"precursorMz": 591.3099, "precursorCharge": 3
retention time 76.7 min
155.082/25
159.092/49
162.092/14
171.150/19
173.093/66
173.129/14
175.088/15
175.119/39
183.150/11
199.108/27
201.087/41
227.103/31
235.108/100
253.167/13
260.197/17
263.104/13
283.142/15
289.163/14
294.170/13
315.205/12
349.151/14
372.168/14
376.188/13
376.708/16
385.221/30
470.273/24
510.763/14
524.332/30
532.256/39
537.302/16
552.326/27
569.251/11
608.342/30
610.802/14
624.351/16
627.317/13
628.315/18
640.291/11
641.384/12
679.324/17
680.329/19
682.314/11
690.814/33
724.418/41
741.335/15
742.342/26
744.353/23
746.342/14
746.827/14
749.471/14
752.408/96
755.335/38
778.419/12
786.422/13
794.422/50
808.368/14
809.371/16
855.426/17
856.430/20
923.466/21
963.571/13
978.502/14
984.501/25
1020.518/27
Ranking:
  AELRPGQPEWANYIK (confidence 0.99)
Mass error: +1.4 ppm
Order taken from the database: A1-E2, L3-R4, P5-G6, N12-Y13, I14-K15
Labelled peaks:
Imm-W	159.092
a2	173.093
b2	201.087
y2	260.197
int PGQ	283.142
int ANY	349.151
int WAN	372.168
b7^2	376.708
b4	470.273
y8^2	510.763
y4	537.302
y5	608.342
b6	624.351
b7	752.408
y13^2	786.422
y6	794.422
y7	923.466
b9	978.502
y8	1020.518

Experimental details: The sample under study is from Bombyx mori. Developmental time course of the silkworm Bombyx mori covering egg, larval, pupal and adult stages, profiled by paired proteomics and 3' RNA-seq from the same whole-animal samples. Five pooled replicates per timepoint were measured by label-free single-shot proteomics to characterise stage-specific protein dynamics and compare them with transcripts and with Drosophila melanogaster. Recorded for this sample: material: whole animal; time: pupa, day 3 post-pupation; stage: pupa. The proteins underwent trypsin digestion. Note that the data were acquired on Orbitrap Exploris 480 with HCD fragmentation.